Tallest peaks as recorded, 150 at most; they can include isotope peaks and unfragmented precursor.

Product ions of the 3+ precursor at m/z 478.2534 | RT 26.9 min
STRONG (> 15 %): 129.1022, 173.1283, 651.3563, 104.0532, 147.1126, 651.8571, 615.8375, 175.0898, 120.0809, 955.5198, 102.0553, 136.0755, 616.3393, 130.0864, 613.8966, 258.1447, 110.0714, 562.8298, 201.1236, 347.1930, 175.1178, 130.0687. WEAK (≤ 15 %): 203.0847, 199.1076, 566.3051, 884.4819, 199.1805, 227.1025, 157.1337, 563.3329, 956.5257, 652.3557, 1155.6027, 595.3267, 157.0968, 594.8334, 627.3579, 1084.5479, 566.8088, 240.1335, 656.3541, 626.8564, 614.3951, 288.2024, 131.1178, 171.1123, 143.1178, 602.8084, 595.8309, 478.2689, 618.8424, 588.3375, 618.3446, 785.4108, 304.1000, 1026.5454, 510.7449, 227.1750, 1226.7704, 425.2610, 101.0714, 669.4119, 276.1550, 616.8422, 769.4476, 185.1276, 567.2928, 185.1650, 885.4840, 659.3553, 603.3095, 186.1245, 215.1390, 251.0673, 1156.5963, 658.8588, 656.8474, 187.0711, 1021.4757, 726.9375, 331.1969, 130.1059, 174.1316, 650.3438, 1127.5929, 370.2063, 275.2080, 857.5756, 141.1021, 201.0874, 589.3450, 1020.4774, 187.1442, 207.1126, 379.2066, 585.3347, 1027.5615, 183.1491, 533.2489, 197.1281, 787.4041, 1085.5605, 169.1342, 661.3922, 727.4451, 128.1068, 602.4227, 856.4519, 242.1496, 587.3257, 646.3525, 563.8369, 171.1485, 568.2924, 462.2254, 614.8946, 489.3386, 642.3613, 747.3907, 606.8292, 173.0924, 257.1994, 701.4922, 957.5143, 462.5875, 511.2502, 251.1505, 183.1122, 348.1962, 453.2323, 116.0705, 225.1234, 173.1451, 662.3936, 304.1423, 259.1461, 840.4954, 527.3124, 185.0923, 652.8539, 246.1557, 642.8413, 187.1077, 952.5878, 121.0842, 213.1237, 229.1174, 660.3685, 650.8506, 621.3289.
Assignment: MAVLRDTLADAEK
ID confidence: high, 99%
Mods: none; Elemental formula: C60H105N17O21S; Theoretical neutral mass: 1431.7392 Da; Precursor error: -0.6 ppm; Protein match: Tropomyosin (pdam_00000811, A0A3M6TVE0); Position in protein: 8-20; Measured neutral mass: 1431.738 Da; Order not shown by the fragments: L4-D6
Explained peaks:
immonium E 102.06
immonium M 104.05
y1-H2O 129.10
y2-NH3^2 130.07
y1-NH3 130.09
y1-H2O iso1 130.11
y1 147.11
a2 175.09
b2 203.08
y2-H2O 258.14
y2-H2O iso1 259.15
y2 276.16
y3 347.19
y3 iso1 348.20
y4 462.23
y5 533.25
y10^2 566.31
y10^2 iso1 566.81
y11-H2O^2 606.83
y11^2 615.84
y11^2 iso1 616.34
y11^2 iso2 616.84
y12-H2O^2 642.36
y12-NH3^2 642.84
y12^2 651.36
y12^2 iso1 651.86
y12^2 iso2 652.36
y12^2 iso3 652.85
y7 747.39
b7 787.40

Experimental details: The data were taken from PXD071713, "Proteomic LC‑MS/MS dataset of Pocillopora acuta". Sample from Pocillopora acuta. Sample conditions: material: whole larvae (pool of 10); time: planula larva. Cleavage enzyme: trypsin. The measurements used Q Exactive HF as the mass spectrometer and HCD for fragmentation.